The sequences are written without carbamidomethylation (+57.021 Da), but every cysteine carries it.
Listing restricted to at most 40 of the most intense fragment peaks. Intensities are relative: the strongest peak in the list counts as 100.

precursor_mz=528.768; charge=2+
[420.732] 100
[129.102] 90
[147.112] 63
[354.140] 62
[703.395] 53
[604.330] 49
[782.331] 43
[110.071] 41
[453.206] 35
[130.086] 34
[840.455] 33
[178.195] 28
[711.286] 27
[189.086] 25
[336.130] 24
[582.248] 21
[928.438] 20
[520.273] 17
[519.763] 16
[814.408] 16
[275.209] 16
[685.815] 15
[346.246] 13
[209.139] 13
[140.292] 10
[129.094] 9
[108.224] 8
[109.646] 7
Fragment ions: y1 +K = 147.112, y2 +K = 275.209, y3 +A = 346.246, y5 +EE = 604.330, y6 +V = 703.395, y7 +H = 840.455, y7(2+) = 420.732, b3 +SEH = 354.140, b4 +V = 453.206, b5 +E = 582.248, b6 +E = 711.286, b7 +A = 782.331, y1-H2O = 129.102, y1-NH3 = 130.086, b3-H2O = 336.130, a2 = 189.086, p-H2O(2+) = 519.763, H immonium = 110.071
Leading candidate: SEHVEEAKK, almost certain
PTMs: none | Calculated mass: 1055.5247 Da | Matched intensity: 84% | Cleavages seen: 7 of 8 | Protein match: Syntaxin-3 (STX3, Q13277) | Residues: 50-58 | Precursor neutral mass: 1055.521 Da | Residues whose order the peaks leave open: S1-E2

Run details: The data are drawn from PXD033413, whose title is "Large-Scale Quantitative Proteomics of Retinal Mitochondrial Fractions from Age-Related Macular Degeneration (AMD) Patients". Sample origin: Homo sapiens. Experimental condition: material: retinal pigment epithelium, organelle-enriched fraction; clinical group: early AMD (Minnesota Grading System stage 2). The protease used was trypsin. The experiment used Orbitrap Fusion Lumos as its mass spectrometer.